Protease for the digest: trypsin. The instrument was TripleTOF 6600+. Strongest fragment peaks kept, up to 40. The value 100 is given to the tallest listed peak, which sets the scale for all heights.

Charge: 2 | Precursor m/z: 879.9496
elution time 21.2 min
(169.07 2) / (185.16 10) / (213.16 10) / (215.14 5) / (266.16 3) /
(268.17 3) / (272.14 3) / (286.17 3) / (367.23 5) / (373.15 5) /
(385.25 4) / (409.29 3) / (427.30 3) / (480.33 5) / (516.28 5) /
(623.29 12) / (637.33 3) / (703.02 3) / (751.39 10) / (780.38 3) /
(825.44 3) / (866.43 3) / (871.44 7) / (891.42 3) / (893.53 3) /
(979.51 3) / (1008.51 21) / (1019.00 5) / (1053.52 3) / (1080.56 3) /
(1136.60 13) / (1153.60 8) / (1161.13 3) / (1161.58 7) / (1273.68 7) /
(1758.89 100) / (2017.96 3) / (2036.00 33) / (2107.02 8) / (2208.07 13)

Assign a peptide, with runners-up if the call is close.
AWDLHKDITYLNNR (very high)

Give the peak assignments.
* 516.28 = y4
* 1008.51 = y8
* 1136.60 = y9
* 1273.68 = y10
* 637.33 = y10++
* 373.15 = b3
* 623.29 = b5
* 751.39 = b6
* 866.43 = b7
* 979.51 = b8
* 1080.56 = b9
* 871.44 = prec-NH3++
* 1758.89 = prec

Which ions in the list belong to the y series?
y4, y8, y9 and y10.

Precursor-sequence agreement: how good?
Calculation gives m/z 879.9497, hence an error of -0.2 ppm.